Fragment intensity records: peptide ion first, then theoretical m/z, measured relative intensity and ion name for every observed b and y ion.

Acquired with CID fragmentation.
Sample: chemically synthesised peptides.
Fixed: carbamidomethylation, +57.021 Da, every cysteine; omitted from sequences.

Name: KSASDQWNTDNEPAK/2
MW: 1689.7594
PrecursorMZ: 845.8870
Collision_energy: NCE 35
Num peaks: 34
287.171 20 b3
315.203 569 y3
374.203 20 b4
402.188 20 b7^2+
444.245 60 y4
459.209 10 b8^2+
489.230 509 b5
558.288 799 y5
601.775 20 y10^2+
617.289 100 b6
624.268 10 b11^2+
659.289 20 y11^2+
673.315 220 y6
688.789 60 b12^2+
702.805 30 y12^2+
737.316 70 b13^2+
738.323 40 y13^2+
772.834 110 b14^2+
774.363 330 y7
781.840 190 y14^2+
803.368 270 b7
888.406 669 y8
917.411 150 b8
1018.459 80 b9
1074.485 589 y9
1133.486 999 b10
1202.544 659 y10
1247.529 120 b11
1317.571 150 y11
1376.571 799 b12
1404.603 180 y12
1475.640 150 y13
1544.661 150 b14
1562.672 280 y14

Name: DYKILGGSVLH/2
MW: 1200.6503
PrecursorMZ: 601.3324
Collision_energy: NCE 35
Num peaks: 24
269.161 50 y2
279.098 20 b2
341.698 20 y7^2+
368.229 30 y3
398.240 20 y8^2+
407.193 100 b3
417.721 30 b8^2+
455.261 50 y4
462.287 250 y9^2+
467.256 50 b9^2+
512.283 160 y5
520.277 390 b4
523.798 30 b10^2+
543.819 999 y10^2+
569.304 639 y6
633.361 300 b5
682.388 679 y7
690.382 80 b6
747.404 20 b7
795.472 430 y8
834.436 20 b8
923.567 50 y9
933.504 50 b9
1046.588 400 b10

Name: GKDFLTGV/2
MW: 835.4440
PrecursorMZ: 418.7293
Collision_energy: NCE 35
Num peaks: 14
175.108 460 y2
186.124 260 b2
276.155 799 y3
301.151 110 b3
331.679 20 b6^2+
360.190 130 b7^2+
389.239 370 y4
390.219 150 y7^2+
448.219 370 b4
536.308 80 y5
561.303 999 b5
651.335 350 y6
662.351 889 b6
719.372 330 b7

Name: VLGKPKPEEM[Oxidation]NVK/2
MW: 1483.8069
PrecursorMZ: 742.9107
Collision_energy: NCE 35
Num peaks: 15
398.276 55 b4
507.260 55 y4
620.324 55 b11^2+
623.424 111 b6
636.834 240 y11^2+
669.858 222 b12^2+
693.376 74 y12^2+
720.477 185 b7
849.519 92 b8
862.398 222 y7
978.562 111 b9
990.492 37 y8
1087.545 999 y9
1239.640 19 b11
1272.662 19 y11

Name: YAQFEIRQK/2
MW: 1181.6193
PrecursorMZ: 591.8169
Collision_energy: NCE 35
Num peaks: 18
235.108 195 b2
275.171 39 y2
363.166 285 b3
410.737 104 y6^2+
431.272 389 y3
454.735 26 b7^2+
474.767 597 y7^2+
510.235 753 b4
518.764 52 b8^2+
544.357 610 y4
639.277 143 b5
673.399 532 y5
752.361 39 b6
820.468 999 y6
908.462 208 b7
948.526 246 y7
1019.563 39 y8
1036.521 415 b8

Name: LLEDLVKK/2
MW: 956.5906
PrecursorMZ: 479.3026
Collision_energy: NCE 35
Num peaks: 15
147.113 40 y1
227.175 290 b2
275.208 40 y2
356.218 40 b3
366.219 60 y6^2+
374.276 50 y3
422.761 260 y7^2+
471.245 250 b4
487.360 80 y4
584.329 50 b5
602.387 180 y5
683.397 80 b6
731.430 999 y6
811.492 20 b7
844.514 110 y7